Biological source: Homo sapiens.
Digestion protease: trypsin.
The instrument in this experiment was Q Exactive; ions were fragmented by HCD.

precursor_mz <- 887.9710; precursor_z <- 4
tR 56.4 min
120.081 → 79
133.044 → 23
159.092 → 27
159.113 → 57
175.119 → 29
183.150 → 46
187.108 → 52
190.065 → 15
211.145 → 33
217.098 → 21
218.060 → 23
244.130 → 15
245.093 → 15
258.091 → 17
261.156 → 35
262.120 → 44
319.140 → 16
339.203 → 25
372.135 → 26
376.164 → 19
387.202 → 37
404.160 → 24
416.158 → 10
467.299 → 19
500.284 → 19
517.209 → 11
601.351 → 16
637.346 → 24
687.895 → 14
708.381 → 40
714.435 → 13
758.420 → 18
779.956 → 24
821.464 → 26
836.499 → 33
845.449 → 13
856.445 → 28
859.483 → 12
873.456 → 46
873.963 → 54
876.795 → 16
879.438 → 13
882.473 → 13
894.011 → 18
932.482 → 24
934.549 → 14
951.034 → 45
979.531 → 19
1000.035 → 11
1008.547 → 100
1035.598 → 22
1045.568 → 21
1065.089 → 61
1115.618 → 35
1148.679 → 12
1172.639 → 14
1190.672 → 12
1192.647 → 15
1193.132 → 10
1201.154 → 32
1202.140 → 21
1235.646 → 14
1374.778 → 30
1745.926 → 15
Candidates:
- SVGC(+57.02)PLPLQKPLVNNWPC(+57.02)NPELTLIAHLPDR 90%
Theoretical neutral mass: 3547.8432 Da
Explained intensity: 39%
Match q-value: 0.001
Source protein: Phosphoenolpyruvate carboxykinase, cytosolic [GTP] (PCK1, P35558)
Species: Homo sapiens
Measured neutral mass: 3547.855 Da
Termini: one end was not made by the enzyme
Peak identities: imm C(cam) 133.044; imm W 159.092; a2 159.113; y1 175.119; b2 187.108; b3 244.130; PLQ internal 339.203; PC(+57.02)N internal 372.135; a4 376.164; y3 387.202; b4 404.160; PLQK internal 467.299; y4 500.284; y5 637.346; y12²⁺ 687.895; y6 708.381; y7 821.464; y15²⁺ 873.456; y15²⁺ 13C 873.963; y8 934.549; y9 1035.598; y10 1148.679; y12 1374.778